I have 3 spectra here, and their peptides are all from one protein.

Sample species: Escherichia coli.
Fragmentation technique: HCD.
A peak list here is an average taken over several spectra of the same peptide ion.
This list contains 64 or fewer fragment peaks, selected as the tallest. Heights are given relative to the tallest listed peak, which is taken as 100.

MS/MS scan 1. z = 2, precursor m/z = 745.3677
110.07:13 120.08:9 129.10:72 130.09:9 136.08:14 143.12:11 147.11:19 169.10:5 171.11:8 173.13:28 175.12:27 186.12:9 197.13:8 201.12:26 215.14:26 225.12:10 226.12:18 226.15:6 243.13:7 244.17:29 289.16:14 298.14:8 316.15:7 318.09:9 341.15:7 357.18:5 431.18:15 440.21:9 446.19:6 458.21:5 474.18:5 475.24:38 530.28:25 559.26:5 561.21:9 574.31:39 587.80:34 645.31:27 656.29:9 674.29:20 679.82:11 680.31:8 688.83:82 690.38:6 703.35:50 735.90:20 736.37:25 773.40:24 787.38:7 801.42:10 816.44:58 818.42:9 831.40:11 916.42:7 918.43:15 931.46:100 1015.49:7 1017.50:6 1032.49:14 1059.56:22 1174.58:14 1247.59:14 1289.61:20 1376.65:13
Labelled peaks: 931.46: y7; 688.83: y11(2+); 816.44: y6; 703.35: y5; 574.31: y4; 475.24: y3; 587.80: y9(2+); 173.13: a2; 175.12: y1; 645.31: y10(2+); 201.12: b2; 215.14: int LE-CO; 530.28: y8(2+); 736.37: precursor-H2O(2+); 1059.56: y8; 1289.61: y10; 674.29: b6; 431.18: b4; 1174.58: y9; 289.16: y2; 1376.65: y11; 679.82: y11-H2O(2+); 225.12: int LE-H2O; 656.29: b6-H2O; 318.09: int SDD; 680.31: y11-NH3(2+); 298.14: b3-H2O; 787.38: b7; 916.42: b8; 243.13: int LE; 1015.49: b9; 316.15: b3; 446.19: int SDDK; 458.21: y3-NH3; 474.18: int DDKD
Best match: ISDDKDLEVWNR, 99%

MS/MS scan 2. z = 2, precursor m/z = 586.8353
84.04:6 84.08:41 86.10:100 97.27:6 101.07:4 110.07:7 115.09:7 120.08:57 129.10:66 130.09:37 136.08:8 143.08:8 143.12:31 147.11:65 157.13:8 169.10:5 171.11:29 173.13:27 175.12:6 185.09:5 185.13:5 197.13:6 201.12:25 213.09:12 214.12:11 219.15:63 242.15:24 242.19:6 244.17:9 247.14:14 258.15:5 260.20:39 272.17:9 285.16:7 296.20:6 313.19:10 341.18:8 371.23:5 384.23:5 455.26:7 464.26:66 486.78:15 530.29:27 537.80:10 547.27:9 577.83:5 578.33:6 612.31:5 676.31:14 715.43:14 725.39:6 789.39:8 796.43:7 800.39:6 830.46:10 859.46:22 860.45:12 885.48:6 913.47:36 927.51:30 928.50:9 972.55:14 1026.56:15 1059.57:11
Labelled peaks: 86.10: L/I immonium; 129.10: y1-H2O; 147.11: y1; 84.08: K-NH3 immonium; 260.20: y2; 130.09: y1-NH3; 913.47: b8; 530.29: y9(2+); 173.13: a2; 201.12: b2; 859.46: y7; 486.78: y8(2+); 1026.56: b9; 972.55: y8; 860.45: y7+i; 1059.57: y9; 578.33: precursor-NH3(2+); 296.20: b3-H2O; 84.04: E-H2O immonium; 242.19: y2-H2O; 885.48: a8; 371.23: b4; 577.83: precursor-H2O(2+); 258.15: int SLG; 101.07: Q immonium
Best match: ISLGQREELK, 99%

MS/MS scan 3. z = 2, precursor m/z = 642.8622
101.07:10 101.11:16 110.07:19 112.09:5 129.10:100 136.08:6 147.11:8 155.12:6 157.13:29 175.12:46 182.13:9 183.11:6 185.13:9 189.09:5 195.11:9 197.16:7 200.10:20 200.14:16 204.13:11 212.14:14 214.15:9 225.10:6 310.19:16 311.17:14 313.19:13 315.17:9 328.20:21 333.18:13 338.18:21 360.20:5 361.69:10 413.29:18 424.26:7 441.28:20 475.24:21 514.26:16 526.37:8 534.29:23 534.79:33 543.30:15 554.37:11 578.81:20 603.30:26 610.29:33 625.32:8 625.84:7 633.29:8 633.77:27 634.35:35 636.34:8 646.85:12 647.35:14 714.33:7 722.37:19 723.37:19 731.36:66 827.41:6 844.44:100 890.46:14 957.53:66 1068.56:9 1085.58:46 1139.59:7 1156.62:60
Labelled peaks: 844.44: y6; 731.36: y5; 957.53: y7; 1156.62: y9; 175.12: y1; 1085.58: y8; 634.35: precursor-NH3(2+); 534.79: y8-NH3(2+); 603.30: y4; 328.20: b3; 475.24: y3; 338.18: y2; 441.28: b4; 578.81: y9(2+); 200.10: int AQ; 110.07: H immonium; 413.29: a4; 310.19: b3-H2O; 200.14: b2; 101.11: a1; 543.30: y8(2+); 311.17: b3-NH3; 313.19: int AQI; 554.37: b5; 101.07: Q immonium; 1068.56: y8-NH3; 182.13: b2-H2O; 526.37: a5; 714.33: y5-NH3; 1139.59: y9-NH3; 424.26: b4-NH3; 136.08: Y immonium; 183.11: b2-NH3; 827.41: y6-NH3; 112.09: R-NH3 immonium
Best match: KAQIIQQHYR, 99%

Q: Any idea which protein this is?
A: Ribonucleoside-diphosphate reductase 2 subunit beta (nrdF, P37146).

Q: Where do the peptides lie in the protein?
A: ISDDKDLEVWNR (14-25), KAQIIQQHYR (134-143), ISLGQREELK (210-219).

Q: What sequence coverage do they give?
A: Coverage: 32 of 319 residues, 10%.